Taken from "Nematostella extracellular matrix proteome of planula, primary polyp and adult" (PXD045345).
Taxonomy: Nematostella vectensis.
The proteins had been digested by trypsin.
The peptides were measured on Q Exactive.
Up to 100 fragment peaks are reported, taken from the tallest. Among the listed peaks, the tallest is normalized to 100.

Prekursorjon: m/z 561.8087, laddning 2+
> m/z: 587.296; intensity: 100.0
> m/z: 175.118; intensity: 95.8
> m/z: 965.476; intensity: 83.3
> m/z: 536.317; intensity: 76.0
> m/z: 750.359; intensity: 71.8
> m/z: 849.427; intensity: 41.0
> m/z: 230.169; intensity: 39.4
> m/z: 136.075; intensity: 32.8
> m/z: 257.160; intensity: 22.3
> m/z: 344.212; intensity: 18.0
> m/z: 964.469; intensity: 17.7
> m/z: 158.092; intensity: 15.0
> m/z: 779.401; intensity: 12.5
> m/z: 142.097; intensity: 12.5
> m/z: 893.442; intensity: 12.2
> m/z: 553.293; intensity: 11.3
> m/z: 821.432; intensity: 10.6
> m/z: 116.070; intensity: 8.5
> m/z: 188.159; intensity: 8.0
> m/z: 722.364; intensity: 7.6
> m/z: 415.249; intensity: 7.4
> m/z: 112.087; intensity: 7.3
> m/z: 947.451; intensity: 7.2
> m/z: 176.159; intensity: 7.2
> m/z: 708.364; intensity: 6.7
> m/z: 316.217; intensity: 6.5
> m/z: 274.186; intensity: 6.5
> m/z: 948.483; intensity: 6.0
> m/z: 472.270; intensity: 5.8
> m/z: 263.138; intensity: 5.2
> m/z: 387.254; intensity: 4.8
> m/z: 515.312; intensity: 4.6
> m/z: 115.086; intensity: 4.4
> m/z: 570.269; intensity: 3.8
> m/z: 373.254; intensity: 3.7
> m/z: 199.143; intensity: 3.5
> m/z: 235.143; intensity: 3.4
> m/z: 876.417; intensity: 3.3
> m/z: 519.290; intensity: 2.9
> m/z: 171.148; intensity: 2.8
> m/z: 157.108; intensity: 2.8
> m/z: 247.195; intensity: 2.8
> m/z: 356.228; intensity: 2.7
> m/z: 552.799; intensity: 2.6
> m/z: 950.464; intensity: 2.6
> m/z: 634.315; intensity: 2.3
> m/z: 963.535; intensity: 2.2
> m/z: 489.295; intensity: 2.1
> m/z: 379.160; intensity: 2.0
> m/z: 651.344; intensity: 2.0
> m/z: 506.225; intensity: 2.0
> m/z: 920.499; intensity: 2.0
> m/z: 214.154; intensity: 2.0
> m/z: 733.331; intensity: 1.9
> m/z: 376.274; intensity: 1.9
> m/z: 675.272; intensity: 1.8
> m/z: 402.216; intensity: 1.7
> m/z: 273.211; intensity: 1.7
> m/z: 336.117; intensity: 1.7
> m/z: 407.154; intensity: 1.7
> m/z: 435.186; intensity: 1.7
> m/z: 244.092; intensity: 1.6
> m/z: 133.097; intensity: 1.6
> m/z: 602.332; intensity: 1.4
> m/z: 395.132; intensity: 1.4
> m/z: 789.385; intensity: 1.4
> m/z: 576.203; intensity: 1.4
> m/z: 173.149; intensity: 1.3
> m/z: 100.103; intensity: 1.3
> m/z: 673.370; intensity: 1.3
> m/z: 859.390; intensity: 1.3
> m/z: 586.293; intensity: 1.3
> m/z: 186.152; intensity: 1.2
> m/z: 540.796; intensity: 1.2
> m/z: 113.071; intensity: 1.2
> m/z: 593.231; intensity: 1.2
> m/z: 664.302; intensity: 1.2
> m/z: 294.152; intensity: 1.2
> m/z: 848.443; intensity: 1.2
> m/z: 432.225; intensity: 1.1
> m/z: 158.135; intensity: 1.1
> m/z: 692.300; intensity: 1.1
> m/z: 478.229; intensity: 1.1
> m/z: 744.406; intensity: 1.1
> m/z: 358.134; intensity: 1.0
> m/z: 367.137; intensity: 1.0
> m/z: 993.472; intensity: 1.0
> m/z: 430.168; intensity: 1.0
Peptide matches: {"(tmt)-NAGDYVVR": "99%"}
Elemental formula: C46[13C]4H80N13[15N]O15
Theoretical neutral mass: 1121.6032 Da
Error: -0.3 ppm
Matched intensity: 74%
Backbone bonds with an ion: 7 of 7
Protein: Uncharacterized protein (NEMVEDRAFT_v1g245229, A7SH21)
Residues: 11-18
Residues whose order the peaks leave open: none
Matched peaks: y1 at 175.118, y2 at 274.186, y3 at 373.254, y4 at 536.317, y5 at 651.344, y6 at 708.364, y7 at 779.401, b1 at 344.212, b2 at 415.249, b3 at 472.270, b4 at 587.296, b5 at 750.359, b6 at 849.427, y1-H2O at 157.108, y1-NH3 at 158.092, y2-NH3 at 257.160, y3-NH3 at 356.228, y4-NH3 at 519.290, y5-NH3 at 634.315, b4-NH3 at 570.269, b5-NH3 at 733.331, a1 at 316.217, a2 at 387.254, a5 at 722.364, a6 at 821.432, precursor-H2O++ at 552.799, precursor-NH3++ at 553.293, internal VV-CO at 171.148, internal VV at 199.143, internal YV-CO at 235.143, internal AGD at 244.092, internal YV at 263.138, internal GDY at 336.117, internal AGDY at 407.154, internal GDYV at 435.186, immonium R-NH3 at 112.087, immonium Y at 136.075, whole tag at 230.169